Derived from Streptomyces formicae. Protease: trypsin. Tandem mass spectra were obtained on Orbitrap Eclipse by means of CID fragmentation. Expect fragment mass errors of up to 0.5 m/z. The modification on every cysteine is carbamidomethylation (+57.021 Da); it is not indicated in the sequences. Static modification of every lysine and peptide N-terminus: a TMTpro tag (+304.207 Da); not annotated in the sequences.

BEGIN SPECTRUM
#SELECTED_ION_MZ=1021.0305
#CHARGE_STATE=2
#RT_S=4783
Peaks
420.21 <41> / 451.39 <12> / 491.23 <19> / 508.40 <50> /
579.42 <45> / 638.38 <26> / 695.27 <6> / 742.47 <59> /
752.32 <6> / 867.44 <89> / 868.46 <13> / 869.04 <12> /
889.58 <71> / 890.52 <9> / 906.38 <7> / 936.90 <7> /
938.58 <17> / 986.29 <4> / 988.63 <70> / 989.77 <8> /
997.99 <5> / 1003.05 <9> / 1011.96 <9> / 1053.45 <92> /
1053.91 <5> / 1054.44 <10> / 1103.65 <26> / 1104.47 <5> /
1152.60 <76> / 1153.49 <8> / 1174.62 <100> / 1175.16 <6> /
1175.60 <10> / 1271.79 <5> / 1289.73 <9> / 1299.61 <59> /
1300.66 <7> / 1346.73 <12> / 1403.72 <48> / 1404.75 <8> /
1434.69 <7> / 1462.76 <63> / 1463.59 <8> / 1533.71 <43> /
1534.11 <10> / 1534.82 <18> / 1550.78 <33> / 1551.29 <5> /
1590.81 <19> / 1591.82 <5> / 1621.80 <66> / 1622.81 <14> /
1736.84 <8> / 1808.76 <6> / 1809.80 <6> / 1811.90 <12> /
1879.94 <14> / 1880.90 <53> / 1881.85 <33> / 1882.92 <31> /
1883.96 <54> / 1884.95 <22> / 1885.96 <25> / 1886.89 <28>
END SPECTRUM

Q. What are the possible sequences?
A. DAFGGDADVFYAGK (confident, 99%)

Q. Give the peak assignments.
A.
ion	m/z
b1	420.21
y1	451.39
b2	491.23
y2	508.40
y3	579.42
b3	638.38
b4	695.27
y4	742.47
b5	752.32
b6	867.44
b6 M+1	868.46
y5	889.58
y5 M+1	890.52
b7	938.58
y6	988.63
y6 M+1	989.77
parent-H2O(2+)	1011.96
b8	1053.45
y7	1103.65
y7 M+1	1104.47
b9	1152.60
b9 M+1	1153.49
y8	1174.62
y9	1289.73
b10	1299.61
b10 M+1	1300.66
y10	1346.73
y11	1403.72
y11 M+1	1404.75
a11	1434.69
b11	1462.76
b11 M+1	1463.59
b12	1533.71
y12	1550.78
b13	1590.81
b13 M+1	1591.82
y13	1621.80
y13 M+1	1622.81

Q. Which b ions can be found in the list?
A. b1, b2, b3, b4, b5, b6, b7, b8, b9, b10, b11, b12 and b13.